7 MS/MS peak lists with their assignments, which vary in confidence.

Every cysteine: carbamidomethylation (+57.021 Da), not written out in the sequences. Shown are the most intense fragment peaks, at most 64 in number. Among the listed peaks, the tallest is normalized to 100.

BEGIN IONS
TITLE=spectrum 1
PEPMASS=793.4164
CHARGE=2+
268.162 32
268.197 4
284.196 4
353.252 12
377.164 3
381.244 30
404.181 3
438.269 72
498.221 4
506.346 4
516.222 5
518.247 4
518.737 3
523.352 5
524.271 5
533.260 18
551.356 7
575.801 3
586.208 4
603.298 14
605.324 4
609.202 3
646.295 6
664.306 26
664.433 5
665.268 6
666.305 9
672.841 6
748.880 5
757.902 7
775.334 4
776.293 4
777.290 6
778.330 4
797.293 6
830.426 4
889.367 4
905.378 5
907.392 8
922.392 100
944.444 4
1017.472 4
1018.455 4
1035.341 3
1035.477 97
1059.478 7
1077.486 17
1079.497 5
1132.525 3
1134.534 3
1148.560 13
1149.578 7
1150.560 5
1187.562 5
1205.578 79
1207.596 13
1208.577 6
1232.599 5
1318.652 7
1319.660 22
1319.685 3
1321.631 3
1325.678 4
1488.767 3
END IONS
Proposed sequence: [Delta:H(2)C(2)]-AGLLGLLEEMRDDK
Probability correct: 0.90
Calculated mass: 1584.8181 Da
Peak assignments:
922.39: y7
1035.48: y8
1205.58: y10
438.27: b5
268.16: b3
381.24: b4
664.31: y5
533.26: y4
603.30: y10++
1148.56: y9
353.25: a4
551.36: b6
1318.65: y11
646.30: y5-H2O
1187.56: y10-H2O
664.43: b7
905.38: y7-NH3
518.25: y8++
775.33: y6-H2O
284.20: int GLL
1018.46: y8-NH3
1017.47: y8-H2O
1488.77: y13
377.16: y3

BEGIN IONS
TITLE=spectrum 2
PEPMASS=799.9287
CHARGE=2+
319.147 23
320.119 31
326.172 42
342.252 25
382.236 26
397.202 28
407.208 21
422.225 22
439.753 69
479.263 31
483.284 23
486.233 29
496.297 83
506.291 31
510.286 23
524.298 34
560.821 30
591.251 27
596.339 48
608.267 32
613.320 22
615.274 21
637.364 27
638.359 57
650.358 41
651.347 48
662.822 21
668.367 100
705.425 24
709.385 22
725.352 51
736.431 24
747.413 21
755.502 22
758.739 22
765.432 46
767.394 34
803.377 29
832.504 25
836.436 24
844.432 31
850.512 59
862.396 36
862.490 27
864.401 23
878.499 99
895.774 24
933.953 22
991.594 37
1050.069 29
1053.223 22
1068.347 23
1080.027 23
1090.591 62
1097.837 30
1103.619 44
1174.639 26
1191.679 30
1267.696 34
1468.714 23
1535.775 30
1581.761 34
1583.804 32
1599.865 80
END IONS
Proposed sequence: QLLQANPILEAFGNA
Probability correct: 0.55
Competing matches: QIIQANPLLEAFGNA [0.35]
I/L variants: identical fragment masses.
Peak assignments under the best match:
668.37: b6
878.50: b8
850.51: a8
651.35: b6-NH3
765.43: b7
1103.62: b10-NH3
650.36: b6-H2O
991.59: b9
608.27: y6
1191.68: b11
591.25: y6-NH3
1174.64: b11-NH3
483.28: b4
747.41: b7-H2O

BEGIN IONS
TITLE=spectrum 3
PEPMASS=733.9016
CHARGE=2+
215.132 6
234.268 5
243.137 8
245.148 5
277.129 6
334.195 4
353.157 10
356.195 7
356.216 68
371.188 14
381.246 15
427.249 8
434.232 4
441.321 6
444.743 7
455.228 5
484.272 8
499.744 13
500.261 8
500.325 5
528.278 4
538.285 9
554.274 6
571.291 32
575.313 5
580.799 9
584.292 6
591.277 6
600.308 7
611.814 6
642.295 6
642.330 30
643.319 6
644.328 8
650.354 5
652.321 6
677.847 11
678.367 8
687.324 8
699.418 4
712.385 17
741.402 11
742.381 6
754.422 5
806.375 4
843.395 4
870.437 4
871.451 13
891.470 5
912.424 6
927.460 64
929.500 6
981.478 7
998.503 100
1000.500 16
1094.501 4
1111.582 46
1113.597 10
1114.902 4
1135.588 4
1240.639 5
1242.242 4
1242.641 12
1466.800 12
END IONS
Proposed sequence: ILELAGEVAHTTGR
Probability correct: 0.99
Calculated mass: 1465.7889 Da | Termini: one end was not made by the enzyme
Peak assignments:
998.50: y10
356.22: b3
927.46: y9
1111.58: y11
571.29: y5
642.33: y6
371.19: int ELAG
1466.80: p
741.40: y7
981.48: y10-NH3
611.81: y12-H2O++
554.27: y5-NH3
1240.64: y12
455.23: y9-H2O++
870.44: y8
434.23: y4

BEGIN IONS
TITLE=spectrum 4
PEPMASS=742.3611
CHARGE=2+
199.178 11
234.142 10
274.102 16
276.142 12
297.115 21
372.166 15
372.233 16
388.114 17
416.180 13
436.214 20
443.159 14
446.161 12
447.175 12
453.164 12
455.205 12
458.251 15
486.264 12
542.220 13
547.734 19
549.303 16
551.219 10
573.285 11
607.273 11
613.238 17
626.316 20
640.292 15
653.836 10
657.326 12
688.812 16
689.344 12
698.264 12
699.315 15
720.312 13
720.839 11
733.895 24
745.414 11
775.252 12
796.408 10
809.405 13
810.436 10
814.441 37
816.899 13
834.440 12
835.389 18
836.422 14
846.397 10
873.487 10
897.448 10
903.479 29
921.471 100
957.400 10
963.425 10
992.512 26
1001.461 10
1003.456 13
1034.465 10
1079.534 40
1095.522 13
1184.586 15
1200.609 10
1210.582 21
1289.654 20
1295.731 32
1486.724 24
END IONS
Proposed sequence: VSSMSASADVLAMSK
Probability correct: 0.99
Calculated mass: 1482.7058 Da | Termini: one end was not made by the enzyme
Peak assignments:
921.47: y9
1079.53: y11
992.51: y10
1210.58: y12
436.21: y4
549.30: y5
274.10: int SAD
640.29: y13-H2O++
834.44: y8
234.14: y2

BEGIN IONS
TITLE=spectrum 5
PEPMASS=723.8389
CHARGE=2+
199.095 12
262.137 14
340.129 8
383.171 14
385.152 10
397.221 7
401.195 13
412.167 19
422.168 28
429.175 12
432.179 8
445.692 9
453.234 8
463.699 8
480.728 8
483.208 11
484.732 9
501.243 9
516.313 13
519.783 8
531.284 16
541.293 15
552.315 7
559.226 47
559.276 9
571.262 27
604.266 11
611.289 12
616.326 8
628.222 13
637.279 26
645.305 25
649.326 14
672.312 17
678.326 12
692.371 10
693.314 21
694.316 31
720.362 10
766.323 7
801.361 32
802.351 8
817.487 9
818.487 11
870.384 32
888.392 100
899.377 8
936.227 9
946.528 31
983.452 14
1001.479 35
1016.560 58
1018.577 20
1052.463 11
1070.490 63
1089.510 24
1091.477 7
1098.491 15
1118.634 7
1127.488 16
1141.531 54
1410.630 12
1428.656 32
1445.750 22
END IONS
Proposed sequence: GTFAS[Dehydrated]LSELHCDK
Probability correct: 0.90
Calculated mass: 1445.6609 Da
Peak assignments:
888.39: y7
1070.49: y9
1141.53: y10
559.23: y4
1001.48: y8
870.38: y7-H2O
801.36: y6
422.17: y3
571.26: y10++
672.31: y5
983.45: y8-H2O
262.14: y2
1052.46: y9-H2O
559.28: b6
501.24: y8++

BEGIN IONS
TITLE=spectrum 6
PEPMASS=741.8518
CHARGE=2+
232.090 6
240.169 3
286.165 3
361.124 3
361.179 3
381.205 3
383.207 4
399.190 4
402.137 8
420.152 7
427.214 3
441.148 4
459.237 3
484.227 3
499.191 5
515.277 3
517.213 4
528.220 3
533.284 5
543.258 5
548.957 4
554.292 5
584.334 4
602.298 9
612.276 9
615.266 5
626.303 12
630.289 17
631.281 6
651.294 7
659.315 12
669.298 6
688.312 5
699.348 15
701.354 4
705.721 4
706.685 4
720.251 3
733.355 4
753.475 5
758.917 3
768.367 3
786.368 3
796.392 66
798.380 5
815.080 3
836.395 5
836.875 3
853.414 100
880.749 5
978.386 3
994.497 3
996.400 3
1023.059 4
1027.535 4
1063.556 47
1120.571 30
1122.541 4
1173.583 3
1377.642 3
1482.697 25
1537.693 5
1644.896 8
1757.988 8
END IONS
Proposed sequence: SGSMGPIGPP[Oxidation]GPAGER
Probability correct: 0.55
Competing matches: SGSMGPIGPPGP[Oxidation]AGER [0.20]; something unlisted [0.25]
Localization is not certain.
Peak assignments under the best match:
853.41: y9
796.39: y8
1063.56: y11
1120.57: y12
1482.70: p
630.29: b7
699.35: y7
626.30: y13++
602.30: a7
612.28: b7-H2O
402.14: b5-H2O
420.15: b5
669.30: b8-H2O
232.09: b3
836.40: y9-NH3
499.19: b6-H2O
1122.54: b13
517.21: b6
733.36: p-NH3++
427.21: y9++
361.18: y3
1377.64: y15-H2O

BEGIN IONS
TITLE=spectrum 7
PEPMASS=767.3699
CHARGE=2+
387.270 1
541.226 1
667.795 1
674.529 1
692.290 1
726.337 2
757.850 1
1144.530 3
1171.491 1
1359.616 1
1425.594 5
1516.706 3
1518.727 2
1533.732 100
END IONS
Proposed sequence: FLEEHPGGEEVLR with a sodium ion in place of a proton (+21.982 Da) (unlocalised)
Probability correct: 0.40
Competing matches: something unlisted [0.60]
Peak assignments:
1533.73: p
1144.53: y10
387.27: y3
541.23: b4
1359.62: b12

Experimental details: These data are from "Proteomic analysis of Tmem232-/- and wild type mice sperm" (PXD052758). The sample was taken from Mus musculus. Peptides were produced with trypsin as the protease. Spectrometer: timsTOF Pro. These are deconvoluted peaks, so an ion of higher charge, the precursor included, can appear at its 1+ m/z.